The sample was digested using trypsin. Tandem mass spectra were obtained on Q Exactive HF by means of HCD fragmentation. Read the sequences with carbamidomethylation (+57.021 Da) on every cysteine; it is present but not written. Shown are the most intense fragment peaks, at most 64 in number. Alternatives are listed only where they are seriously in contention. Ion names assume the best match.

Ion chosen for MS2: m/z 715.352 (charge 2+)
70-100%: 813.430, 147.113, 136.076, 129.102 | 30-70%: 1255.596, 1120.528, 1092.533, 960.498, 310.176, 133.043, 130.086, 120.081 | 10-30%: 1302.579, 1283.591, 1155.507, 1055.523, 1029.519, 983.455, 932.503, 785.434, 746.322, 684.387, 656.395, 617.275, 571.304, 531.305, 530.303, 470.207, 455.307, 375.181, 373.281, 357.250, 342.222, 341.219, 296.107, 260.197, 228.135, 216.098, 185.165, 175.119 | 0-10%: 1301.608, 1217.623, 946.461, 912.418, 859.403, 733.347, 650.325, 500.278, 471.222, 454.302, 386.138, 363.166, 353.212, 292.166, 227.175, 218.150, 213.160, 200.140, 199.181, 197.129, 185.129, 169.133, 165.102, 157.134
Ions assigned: 147.113 -> y(1) | 310.176 -> y(2) | 470.207 -> y(3) | 617.275 -> y(4) | 746.322 -> y(5) | 859.403 -> y(6) | 1055.523 -> y(8) | 375.181 -> b(3) | 571.304 -> b(5) | 684.387 -> b(6) | 813.430 -> b(7) | 960.498 -> b(8) | 1120.528 -> b(9) | 1283.591 -> b(10) | 129.102 -> y(1)-H2O | 130.086 -> y(1)-NH3 | 292.166 -> y(2)-H2O | 471.222 -> y(7)-NH3 2+ | 656.395 -> a(6) | 785.434 -> a(7) | 932.503 -> a(8) | 1092.533 -> a(9) | 1255.596 -> a(10) | 169.133 -> int PV-CO | 185.165 -> int VI-CO | 197.129 -> int PV | 213.160 -> int VI | 120.081 -> imm(F) | 133.043 -> imm(C(cam)) | 136.076 -> imm(Y)
Best hit: MSRPVIEFCYK
Reliability: 0.99
Mods: only the fixed ones
Calculated monoisotopic mass: 1428.6894 Da
Cleavages seen: 7 of 10
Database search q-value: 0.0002
Observed mass: 1428.689 Da
Residues whose order the peaks leave open: M1-R3, P4-V5